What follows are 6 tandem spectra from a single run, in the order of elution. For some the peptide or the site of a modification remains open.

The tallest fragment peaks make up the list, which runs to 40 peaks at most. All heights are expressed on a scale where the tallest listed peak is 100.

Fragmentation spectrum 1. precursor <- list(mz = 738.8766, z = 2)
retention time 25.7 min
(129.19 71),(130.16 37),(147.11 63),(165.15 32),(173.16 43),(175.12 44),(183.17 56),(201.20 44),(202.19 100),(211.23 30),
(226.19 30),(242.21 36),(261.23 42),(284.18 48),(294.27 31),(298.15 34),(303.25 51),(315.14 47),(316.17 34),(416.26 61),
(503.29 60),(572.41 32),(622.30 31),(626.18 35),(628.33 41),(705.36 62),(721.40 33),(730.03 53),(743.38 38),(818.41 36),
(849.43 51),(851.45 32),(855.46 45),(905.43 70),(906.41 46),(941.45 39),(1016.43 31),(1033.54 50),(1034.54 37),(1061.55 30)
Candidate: PISTHTVDFAFNK
Chance of being right: 99%
Mods: none
Elemental formula: C68H101N17O20
Monoisotopic mass: 1475.7409 Da
Protein match: Integrin beta-5 (Itgb5, O70309)
Assignments:
129.19 y(1)-H2O
147.11 y(1)
183.17 a(2)
730.03 p-H2O^2
261.23 y(2)
941.45 y(8)
626.18 y(5)
298.15 b(3)
851.45 b(8)
211.23 b(2)

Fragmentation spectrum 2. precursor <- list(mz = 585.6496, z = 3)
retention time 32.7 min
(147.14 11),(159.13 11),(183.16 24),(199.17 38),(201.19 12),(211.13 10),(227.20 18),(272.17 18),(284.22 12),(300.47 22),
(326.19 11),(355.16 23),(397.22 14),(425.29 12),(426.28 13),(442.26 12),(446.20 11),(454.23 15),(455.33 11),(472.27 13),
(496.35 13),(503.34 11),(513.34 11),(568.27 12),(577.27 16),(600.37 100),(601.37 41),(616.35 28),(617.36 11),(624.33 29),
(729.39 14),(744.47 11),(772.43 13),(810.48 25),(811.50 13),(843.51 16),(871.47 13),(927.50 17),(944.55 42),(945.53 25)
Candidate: APLN[Deamidated]VQFSSPLPGEAVK
Chance of being right: 95%
Mods: deamidation on N4
Elemental formula: C80H127N19O25
Monoisotopic mass: 1753.9251 Da
Protein match: Filamin-B (Flnb, Q80X90)
Assignments:
600.37 y(6)
601.37 y(6) iso1
199.17 b(4)^2
624.33 b(6)
810.48 y(8)
927.50 b(9)-H2O
397.22 b(4)
811.50 y(8) iso1
496.35 b(5)
446.20 y(4)
503.34 y(5)
159.13 y(3)^2
147.14 y(1)

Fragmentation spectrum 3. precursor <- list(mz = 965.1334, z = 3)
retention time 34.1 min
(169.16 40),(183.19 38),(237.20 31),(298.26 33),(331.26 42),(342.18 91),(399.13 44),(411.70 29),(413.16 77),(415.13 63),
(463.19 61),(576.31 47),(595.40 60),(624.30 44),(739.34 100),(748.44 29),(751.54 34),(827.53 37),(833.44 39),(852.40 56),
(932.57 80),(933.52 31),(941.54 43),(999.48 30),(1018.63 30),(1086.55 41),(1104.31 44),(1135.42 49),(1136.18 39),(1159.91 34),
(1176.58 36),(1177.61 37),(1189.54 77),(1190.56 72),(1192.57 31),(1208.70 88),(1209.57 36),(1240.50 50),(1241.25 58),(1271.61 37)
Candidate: APEDPLSM[Oxidation]SCTRPPSAPNYLTAIGMGAK as its M+2 isotope
Chance of being right: 55%
Competing matches: APEDPLSM[Oxidation]SCTRPPSAPN[Deamidated]YLTAIGMGAK as its M+1 isotope (confidence 30%)
Either deamidation, or the instrument picked a heavier isotope.
Protein match: Ephrin type-A receptor 2 (Epha2, Q03145)
Assignments under the best match:
413.16 b(4)
463.19 y(5)
1240.50 y(24)^2
1135.42 y(22)^2
576.31 y(6)
169.16 b(2)
298.26 b(3)
748.44 y(8)

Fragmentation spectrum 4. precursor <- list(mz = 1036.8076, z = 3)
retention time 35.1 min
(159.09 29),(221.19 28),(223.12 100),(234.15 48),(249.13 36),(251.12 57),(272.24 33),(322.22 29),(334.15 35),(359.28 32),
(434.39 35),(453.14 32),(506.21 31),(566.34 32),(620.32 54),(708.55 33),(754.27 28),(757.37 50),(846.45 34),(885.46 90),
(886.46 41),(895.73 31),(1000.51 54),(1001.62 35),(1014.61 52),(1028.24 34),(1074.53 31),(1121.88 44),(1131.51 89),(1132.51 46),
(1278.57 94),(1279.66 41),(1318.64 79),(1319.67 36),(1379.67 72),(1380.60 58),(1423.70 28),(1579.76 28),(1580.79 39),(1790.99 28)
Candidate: SYADQSTLHAEDPLSLTFMDQHNFSPR as its M+1 isotope
Chance of being right: 45%
Competing matches: SYADQ[Deamidated]STLHAEDPLSLTFMDQHNFSPR (confidence 25%); SYADQSTLHAEDPLSLTFMDQ[Deamidated]HNFSPR (confidence 10%); other (confidence 20%)
Assignments under the best match:
223.12 a(2)
1278.57 y(10)
885.46 y(7)
1131.51 y(9)
1318.64 b(12)
1379.67 y(11)
1380.60 y(11) iso1
251.12 b(2)
620.32 y(5)
1000.51 y(8)
757.37 y(6)
1132.51 y(9) iso1
1121.88 y(19)^2
886.46 y(7) iso1
1279.66 y(10) iso1
1319.67 b(12) iso1
1001.62 y(8) iso1
272.24 y(2)
708.55 b(13)^2
359.28 y(3)
566.34 y(9)^2
895.73 y(15)^2
1074.53 b(10)
506.21 y(4)
322.22 b(3)
1579.76 y(13)

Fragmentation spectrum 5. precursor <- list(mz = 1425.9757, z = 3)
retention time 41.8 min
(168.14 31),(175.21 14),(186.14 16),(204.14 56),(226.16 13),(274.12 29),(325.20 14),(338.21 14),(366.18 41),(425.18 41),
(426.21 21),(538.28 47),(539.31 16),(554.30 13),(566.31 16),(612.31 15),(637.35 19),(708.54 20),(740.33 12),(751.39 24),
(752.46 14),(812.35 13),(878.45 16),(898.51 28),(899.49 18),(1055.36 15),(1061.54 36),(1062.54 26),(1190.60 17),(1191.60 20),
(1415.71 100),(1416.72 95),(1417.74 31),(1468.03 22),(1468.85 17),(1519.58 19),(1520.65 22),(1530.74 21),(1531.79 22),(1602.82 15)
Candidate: SLSSPGSPVQTQTAPAGPCGEQAEDDYADPQEYFNVLSYR as its M+1 isotope
Chance of being right: 75%
Competing matches: SLSSPGSPVQTQTAPAGPCGEQAEDDYADPQEYFN[Deamidated]VLSYR (confidence 5%); other (confidence 20%)
Either deamidation, or the instrument picked a heavier isotope.
Assignments under the best match:
1415.71 y(11)
1416.72 y(11) iso1
538.28 y(4)
425.18 y(3)
1061.54 y(8)
898.51 y(7)
1062.54 y(8) iso1
751.39 y(6)
1468.03 y(26)^2
1531.79 y(12) iso1
1530.74 y(12)
708.54 y(11)^2
637.35 y(5)
899.49 y(7) iso1
1190.60 y(9)
539.31 y(4) iso1
175.21 y(1)
338.21 y(2)
752.46 y(6) iso1
812.35 b(9)

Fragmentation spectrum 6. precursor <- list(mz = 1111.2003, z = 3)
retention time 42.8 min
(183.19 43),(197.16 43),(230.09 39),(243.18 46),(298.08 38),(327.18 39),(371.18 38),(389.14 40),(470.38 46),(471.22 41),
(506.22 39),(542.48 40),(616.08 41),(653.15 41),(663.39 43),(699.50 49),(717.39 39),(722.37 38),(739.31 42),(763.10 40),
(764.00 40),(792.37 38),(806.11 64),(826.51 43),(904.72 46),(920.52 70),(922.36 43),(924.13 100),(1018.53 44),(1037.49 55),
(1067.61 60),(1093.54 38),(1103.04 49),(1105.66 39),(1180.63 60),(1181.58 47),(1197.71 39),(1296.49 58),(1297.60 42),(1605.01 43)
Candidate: TRYELQEFLQDTCVEFLENHITTQNMK as its M+1 isotope
Chance of being right: 75%
Competing matches: other (confidence 25%)
Assignments:
920.52 b(7)
1067.61 b(8)
1180.63 b(9)
1181.58 b(9) iso1
663.39 b(5)
763.10 b(12)^2
722.37 y(6)

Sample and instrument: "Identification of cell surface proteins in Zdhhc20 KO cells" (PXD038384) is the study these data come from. The origin of the sample is Mus musculus. Experimental condition: material: pancreatic cancer cells; genotype: wild type (parental); extract: cell surface biotinylation enrichment. Proteolysis was carried out with trypsin. Note that the data were acquired on Orbitrap Fusion Lumos with HCD fragmentation. Fragment m/z values are accurate only to about 0.5.